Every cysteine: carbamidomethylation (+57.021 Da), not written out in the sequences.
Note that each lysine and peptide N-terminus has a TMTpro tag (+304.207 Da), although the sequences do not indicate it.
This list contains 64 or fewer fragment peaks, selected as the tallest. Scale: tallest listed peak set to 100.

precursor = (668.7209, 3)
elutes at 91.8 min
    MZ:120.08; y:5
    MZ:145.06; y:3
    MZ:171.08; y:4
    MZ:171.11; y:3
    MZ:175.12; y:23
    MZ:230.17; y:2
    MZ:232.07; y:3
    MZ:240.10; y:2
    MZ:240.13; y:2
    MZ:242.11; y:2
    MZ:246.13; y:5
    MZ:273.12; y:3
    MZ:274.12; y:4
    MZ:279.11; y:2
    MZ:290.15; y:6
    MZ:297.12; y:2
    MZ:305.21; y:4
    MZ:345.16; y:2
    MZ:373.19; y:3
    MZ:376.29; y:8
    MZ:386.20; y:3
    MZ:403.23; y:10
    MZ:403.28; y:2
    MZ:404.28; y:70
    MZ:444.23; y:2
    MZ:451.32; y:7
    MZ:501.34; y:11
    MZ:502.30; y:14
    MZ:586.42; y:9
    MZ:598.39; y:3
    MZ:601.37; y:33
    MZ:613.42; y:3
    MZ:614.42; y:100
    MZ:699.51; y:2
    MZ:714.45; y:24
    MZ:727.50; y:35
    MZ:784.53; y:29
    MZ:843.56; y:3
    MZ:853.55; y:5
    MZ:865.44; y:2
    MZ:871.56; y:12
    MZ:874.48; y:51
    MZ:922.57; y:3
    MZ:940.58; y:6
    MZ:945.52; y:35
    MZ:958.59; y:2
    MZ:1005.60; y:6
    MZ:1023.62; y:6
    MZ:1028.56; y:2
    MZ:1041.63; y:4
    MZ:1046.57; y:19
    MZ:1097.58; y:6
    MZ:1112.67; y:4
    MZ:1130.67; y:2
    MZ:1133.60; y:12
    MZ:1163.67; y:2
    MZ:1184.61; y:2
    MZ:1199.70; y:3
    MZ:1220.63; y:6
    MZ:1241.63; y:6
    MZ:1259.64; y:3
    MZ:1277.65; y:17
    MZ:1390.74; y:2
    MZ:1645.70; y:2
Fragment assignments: [(145.06, "GS internal"), (171.11, "LG internal"), (175.12, "y1"), (232.07, "AC internal"), (246.13, "CI-CO internal"), (273.12, "y2-NH3"), (274.12, "CI internal"), (290.15, "y2"), (305.21, "cleaved tag"), (345.16, "ACI internal"), (373.19, "CIV internal"), (376.29, "a1"), (386.20, "y3-NH3"), (403.23, "y3"), (404.28, "b1"), (444.23, "ACIV internal"), (501.34, "b2"), (502.30, "y4"), (586.42, "a3"), (601.37, "y5"), (614.42, "b3"), (699.51, "a4"), (714.45, "y6"), (727.50, "b4"), (784.53, "b5"), (843.56, "a6"), (853.55, "b6-H2O"), (871.56, "b6"), (874.48, "y7"), (940.58, "b7-H2O"), (945.52, "y8"), (958.59, "b7"), (1028.56, "y9-H2O"), (1041.63, "b8-H2O"), (1046.57, "y9"), (1112.67, "b9-H2O"), (1130.67, "b9"), (1133.60, "y10"), (1220.63, "y11"), (1259.64, "y12-H2O"), (1277.65, "y12"), (1390.74, "y13")]
Leading candidate: VPLLGSSTACIVVLDR
Conf.: confident
Also possible: none close
Modified residues: only the fixed ones
Molecular formula: C82[13C]7H155N21[15N]2O26S
Calculated monoisotopic mass: 2003.1410 Da
Bonds covered: 15 of 15
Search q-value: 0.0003
From protein: Protein phosphatase (Pptc7, A6J1A7)
Location: 134-149
Organism: Rattus norvegicus
Measured neutral mass: 2003.141 Da
Residues the ladder does not order: none

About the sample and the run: Biological source: Rattus norvegicus. Experimental condition: material: hippocampus; time: young adult (8 weeks old at start); tmt mix: ethanol gavage and water gavage rats; fraction: 15. The peptides result from digestion with trypsin. The mass spectrometer was Q Exactive HF.